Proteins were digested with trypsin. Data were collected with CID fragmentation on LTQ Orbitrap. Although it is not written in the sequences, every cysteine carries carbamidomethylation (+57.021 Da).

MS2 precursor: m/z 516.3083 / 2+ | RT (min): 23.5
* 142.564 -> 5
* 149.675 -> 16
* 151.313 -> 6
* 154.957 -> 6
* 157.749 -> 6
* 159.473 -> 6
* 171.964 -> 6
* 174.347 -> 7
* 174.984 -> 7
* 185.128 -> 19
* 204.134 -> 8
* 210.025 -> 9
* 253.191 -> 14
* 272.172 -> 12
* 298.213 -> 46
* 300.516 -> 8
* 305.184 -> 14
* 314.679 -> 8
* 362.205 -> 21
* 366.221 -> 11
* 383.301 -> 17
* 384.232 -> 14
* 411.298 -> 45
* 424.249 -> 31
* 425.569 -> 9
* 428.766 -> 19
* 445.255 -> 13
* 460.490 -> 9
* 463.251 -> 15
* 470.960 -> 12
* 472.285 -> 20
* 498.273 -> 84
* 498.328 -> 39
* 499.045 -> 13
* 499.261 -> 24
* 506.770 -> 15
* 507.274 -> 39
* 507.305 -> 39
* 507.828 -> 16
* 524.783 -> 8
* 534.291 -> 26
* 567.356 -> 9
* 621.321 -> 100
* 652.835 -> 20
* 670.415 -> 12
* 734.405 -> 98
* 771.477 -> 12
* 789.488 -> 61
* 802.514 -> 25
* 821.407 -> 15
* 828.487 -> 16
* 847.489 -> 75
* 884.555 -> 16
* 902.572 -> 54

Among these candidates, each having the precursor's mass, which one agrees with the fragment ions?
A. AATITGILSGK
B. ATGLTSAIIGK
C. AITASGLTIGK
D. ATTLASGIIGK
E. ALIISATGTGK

E, i.e. ALIISATGTGK. In terms of matched b and y ions, the counts are 2 for A, 3 for B, 5 for C, 2 for D and 15 for E.

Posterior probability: 0.99
Annotated peaks: 204.134 [y2], 305.184 [y3], 362.205 [y4], 463.251 [y5], 534.291 [y6], 621.321 [y7], 734.405 [y8], 847.489 [y9], 424.249 [y9++], 185.128 [b2], 298.213 [b3], 411.298 [b4], 498.328 [b5], 670.415 [b7], 828.487 [b9], 383.301 [a4], 507.305 [parent-H2O++]